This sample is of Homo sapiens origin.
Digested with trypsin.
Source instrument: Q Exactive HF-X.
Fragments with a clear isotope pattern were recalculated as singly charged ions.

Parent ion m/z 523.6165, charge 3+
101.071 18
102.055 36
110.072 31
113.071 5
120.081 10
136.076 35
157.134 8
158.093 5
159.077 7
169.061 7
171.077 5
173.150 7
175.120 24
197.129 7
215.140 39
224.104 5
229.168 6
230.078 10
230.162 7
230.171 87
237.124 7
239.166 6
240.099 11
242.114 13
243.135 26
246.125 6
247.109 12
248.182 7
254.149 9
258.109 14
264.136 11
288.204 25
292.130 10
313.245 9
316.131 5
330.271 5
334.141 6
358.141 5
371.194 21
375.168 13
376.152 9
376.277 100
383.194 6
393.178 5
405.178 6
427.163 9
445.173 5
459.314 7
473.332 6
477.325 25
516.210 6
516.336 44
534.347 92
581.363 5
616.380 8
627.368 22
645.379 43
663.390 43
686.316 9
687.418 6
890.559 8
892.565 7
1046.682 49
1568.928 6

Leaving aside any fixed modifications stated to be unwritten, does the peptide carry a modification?
Yes, the peptide carries a TMT 6/10/11-plex tag on K12.

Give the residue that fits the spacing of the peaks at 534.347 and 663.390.
The difference is 129.043, which corresponds to glutamate (E), residue mass 129.043.

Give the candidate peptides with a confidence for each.
LEQYTSAIEGTK[TMT6plex]
Confidence: confident

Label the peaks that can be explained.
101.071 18 imm Q
102.055 36 imm E
110.072 31 unassigned
113.071 5 unassigned
120.081 10 unassigned
136.076 35 imm Y
157.134 8 unassigned
158.093 5 unassigned
159.077 7 int SA
169.061 7 unassigned
171.077 5 unassigned
173.150 7 unassigned
175.120 24 unassigned
197.129 7 unassigned
215.140 39 a2+
224.104 5 unassigned
229.168 6 unassigned
230.078 10 unassigned
230.162 7 y2-H2O++
230.171 87 whole tag
237.124 7 unassigned
239.166 6 y2++
240.099 11 int EQ-H2O
242.114 13 unassigned
243.135 26 b2+
246.125 6 unassigned
247.109 12 unassigned
248.182 7 unassigned
254.149 9 unassigned
258.109 14 int EQ
264.136 11 int QY-CO
288.204 25 unassigned
292.130 10 int QY
313.245 9 unassigned
316.131 5 unassigned
330.271 5 unassigned
334.141 6 unassigned
358.141 5 unassigned
371.194 21 b3+
375.168 13 int QYT-H2O
376.152 9 unassigned
376.277 100 y1+
383.194 6 unassigned
393.178 5 int QYT
405.178 6 unassigned
427.163 9 unassigned
445.173 5 unassigned
459.314 7 y2-H2O+
473.332 6 unassigned
477.325 25 y2+
516.210 6 unassigned
516.336 44 y3-H2O+
534.347 92 y3+
581.363 5 unassigned
616.380 8 unassigned
627.368 22 unassigned
645.379 43 y4-H2O+
663.390 43 y4+
686.316 9 unassigned
687.418 6 unassigned
890.559 8 unassigned
892.565 7 unassigned
1046.682 49 unassigned
1568.928 6 unassigned

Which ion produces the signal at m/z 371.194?
m/z 371.194, ion b3+, the first 3 residues (LEQ), charge 1+.

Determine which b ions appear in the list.
b2 and b3.